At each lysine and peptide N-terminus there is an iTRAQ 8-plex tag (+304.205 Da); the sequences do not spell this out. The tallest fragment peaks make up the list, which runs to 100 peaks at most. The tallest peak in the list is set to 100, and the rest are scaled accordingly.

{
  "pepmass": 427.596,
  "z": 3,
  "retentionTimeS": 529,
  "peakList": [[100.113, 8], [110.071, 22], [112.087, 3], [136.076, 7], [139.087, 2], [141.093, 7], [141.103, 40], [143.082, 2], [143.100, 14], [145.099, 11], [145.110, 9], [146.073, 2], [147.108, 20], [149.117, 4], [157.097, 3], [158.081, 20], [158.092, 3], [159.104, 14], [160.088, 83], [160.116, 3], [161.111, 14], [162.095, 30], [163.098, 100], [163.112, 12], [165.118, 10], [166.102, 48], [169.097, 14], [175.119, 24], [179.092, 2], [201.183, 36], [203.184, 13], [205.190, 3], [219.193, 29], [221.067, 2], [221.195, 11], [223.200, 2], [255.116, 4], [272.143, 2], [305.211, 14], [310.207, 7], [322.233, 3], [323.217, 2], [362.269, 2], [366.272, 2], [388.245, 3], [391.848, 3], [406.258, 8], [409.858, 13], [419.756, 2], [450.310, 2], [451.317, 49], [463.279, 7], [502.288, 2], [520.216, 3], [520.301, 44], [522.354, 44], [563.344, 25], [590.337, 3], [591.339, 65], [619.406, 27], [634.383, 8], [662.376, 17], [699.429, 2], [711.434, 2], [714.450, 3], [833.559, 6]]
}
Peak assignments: y1 = 451.32, y2 = 522.35, y3 = 619.41, y3++ = 310.21, b1 = 406.26, b2 = 463.28, b3 = 520.30, b4 = 591.34, b5 = 662.38, b3-H2O = 502.29, a4 = 563.34, a5 = 634.38, tag ion = 305.21
Interpretation: TGGAAPAK, probability 99%
Modified residues: only the fixed ones
Elemental formula: C42[13C]14H97N15[15N]2O16
Matched intensity: 32%
Bond coverage: 7 of 7
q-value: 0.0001
From protein: High mobility group-T protein-like (A0A3Q1GMG2)
Residues: 167-174
Organism: Acanthochromis polyacanthus
Residues whose order the peaks leave open: none

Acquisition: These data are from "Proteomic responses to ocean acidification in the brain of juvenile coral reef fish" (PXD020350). Sample: Acanthochromis polyacanthus. Whole brain proteins from AllPrep flow-through, acetone precipitated, urea lysis, trypsin digestion, Sep-Pak desalting, iTRAQ 8-plex labelling of pooled samples, SCX fractionation into 15 fractions, nanoLC-MS/MS on Q Exactive HF, positive mode, top-10 HCD, three technical replicates. Sample conditions: material: whole brain; time: juvenile, 5 weeks old; extract: protein, tryptic peptides, SCX fractionated; mixed channels: control and elevated CO2 (short-term, long-term, inter-generational) for sensitive and tolerant parental phenotypes. Digestion was done with trypsin. Recorded on Q Exactive HF.